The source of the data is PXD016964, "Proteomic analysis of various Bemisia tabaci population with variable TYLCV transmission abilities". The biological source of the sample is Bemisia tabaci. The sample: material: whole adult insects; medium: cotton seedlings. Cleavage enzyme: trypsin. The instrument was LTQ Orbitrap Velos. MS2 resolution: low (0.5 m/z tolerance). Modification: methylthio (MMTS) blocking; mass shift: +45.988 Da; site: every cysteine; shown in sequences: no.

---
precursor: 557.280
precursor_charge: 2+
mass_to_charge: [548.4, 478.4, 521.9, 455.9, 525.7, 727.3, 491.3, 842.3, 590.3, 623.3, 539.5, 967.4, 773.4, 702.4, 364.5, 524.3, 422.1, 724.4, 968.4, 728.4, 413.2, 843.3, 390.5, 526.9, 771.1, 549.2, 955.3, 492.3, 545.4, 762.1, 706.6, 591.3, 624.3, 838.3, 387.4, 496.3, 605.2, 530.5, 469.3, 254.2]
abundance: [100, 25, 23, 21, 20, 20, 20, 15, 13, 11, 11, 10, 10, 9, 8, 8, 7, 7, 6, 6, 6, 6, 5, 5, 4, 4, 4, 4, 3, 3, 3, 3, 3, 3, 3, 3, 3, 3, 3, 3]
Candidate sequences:
  ASLDHVTNEK: 0.99
Modifications: none
Molecular formula: C46H76N14O18
Share of listed intensity explained: 71%
Cleavages seen: 9 of 9
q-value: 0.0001
Protein match: Myosin heavy chain (BEMITA_LOCUS1370, A0A9P0A120)
Position in protein: 1233-1242
Species: Bemisia tabaci
Order not fixed by the main ion series: none
Fragment assignments: p-18(2+) 548.4; y8(2+) 478.4; y9(2+) 521.9; y6 727.3; y4 491.3; y7 842.3; y5 590.3; b6 623.3; b9 967.4; y6(2+) 364.5; b5 524.3; b7 724.4; b9+i 968.4; y6+i 728.4; y7+i 843.3; y4+i 492.3; y5+i 591.3; b6+i 624.3; b8 838.3; a5 496.3; b6-18 605.2; b3-18 254.2